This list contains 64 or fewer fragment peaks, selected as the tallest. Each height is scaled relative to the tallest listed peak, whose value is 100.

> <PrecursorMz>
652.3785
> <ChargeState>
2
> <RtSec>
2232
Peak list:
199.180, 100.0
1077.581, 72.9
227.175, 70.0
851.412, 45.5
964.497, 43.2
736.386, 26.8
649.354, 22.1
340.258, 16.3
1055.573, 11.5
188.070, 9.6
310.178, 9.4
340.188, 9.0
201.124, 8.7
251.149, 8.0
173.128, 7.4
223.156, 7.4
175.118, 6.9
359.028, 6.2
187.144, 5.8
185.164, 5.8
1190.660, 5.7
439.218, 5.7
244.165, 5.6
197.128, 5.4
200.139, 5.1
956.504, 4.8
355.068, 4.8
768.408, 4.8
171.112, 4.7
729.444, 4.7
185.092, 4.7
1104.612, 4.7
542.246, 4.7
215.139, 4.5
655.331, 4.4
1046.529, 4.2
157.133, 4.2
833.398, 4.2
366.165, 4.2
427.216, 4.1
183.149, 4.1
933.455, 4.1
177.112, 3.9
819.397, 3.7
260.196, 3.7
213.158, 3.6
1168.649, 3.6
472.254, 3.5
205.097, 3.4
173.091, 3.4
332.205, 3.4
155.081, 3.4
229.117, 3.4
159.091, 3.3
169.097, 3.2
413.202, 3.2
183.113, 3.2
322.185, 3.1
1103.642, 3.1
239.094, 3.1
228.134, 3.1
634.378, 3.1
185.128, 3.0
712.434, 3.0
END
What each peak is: 185.09 int(SP), 199.18 a2, 201.12 int(LD-CO), 227.18 b2, 229.12 int(LD), 310.18 y2, 340.19 int(PLE), 340.26 b3, 413.20 int(LDSP), 427.22 int(SPLE), 439.22 y3, 649.35 y5, 736.39 y6, 833.40 y7-H2O, 851.41 y7, 964.50 y8, 1077.58 y9, 1190.66 y10
Sequences that fit:
#1 IILLDSPLEYK	99%
Monoisotopic mass: 1302.7435 Da
Bond coverage: 8 of 10
Order taken from the database: P7-L8, Y10-K11

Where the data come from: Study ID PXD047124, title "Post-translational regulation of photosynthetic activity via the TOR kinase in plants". The sample was sourced from Nicotiana benthamiana. Sample details: material: leaf; treatment: biotin labelling; extract: streptavidin enrichment of biotinylated proteins. enzyme=trypsin. Instrument used: Q Exactive. Fragmentation used: HCD.